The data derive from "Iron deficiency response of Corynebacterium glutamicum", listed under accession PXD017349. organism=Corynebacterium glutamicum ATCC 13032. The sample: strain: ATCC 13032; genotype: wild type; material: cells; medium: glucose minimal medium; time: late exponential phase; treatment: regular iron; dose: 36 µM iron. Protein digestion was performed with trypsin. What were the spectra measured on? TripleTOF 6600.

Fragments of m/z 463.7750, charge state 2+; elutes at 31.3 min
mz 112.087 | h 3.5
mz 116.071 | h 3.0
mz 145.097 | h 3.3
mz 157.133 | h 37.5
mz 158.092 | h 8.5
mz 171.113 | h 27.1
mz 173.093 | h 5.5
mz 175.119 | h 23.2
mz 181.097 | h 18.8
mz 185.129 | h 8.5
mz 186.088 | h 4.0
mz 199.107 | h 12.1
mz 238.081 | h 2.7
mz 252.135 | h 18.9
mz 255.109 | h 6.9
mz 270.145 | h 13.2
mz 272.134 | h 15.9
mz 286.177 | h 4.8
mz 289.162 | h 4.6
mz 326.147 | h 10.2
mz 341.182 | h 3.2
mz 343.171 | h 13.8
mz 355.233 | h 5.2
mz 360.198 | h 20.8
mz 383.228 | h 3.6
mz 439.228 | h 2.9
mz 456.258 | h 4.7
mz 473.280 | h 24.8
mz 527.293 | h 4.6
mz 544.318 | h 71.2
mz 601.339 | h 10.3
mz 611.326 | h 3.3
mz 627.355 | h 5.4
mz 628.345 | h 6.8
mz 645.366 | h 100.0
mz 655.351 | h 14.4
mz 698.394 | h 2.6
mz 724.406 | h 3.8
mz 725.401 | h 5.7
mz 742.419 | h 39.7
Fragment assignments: {"y_1": 175.119, "y_2": 289.162, "y_3": 360.198, "y_4": 473.280, "y_5": 544.318, "y_6": 645.366, "y_7": 742.419, "b_2": 185.129, "b_4": 383.228, "y_1-NH3": 158.092, "y_2-NH3": 272.134, "y_3-NH3": 343.171, "y_4-NH3": 456.258, "y_5-NH3": 527.293, "y_6-H2O": 627.355, "y_6-NH3": 628.345, "y_7-H2O": 724.406, "a_2": 157.133, "a_4": 355.233, "int. TA-CO": 145.097, "int. PT-CO": 171.113, "int. TA": 173.093, "int. PT-H2O": 181.097, "int. AN": 186.088, "int. PT": 199.107, "int. PTA-H2O": 252.135, "int. PTA": 270.145, "int. TAI": 286.177, "R-NH3 immonium": 112.087}
Sequence: ALPTAIANR (confidence 99%)
Modifications: none
Molecular formula: C40H71N13O12
Calculated mass: 925.5345 Da
Mass error: +1.0 ppm
Intensity explained: 89%
Bond coverage: 7 of 8
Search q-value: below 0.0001
Precursor neutral mass: 925.535 Da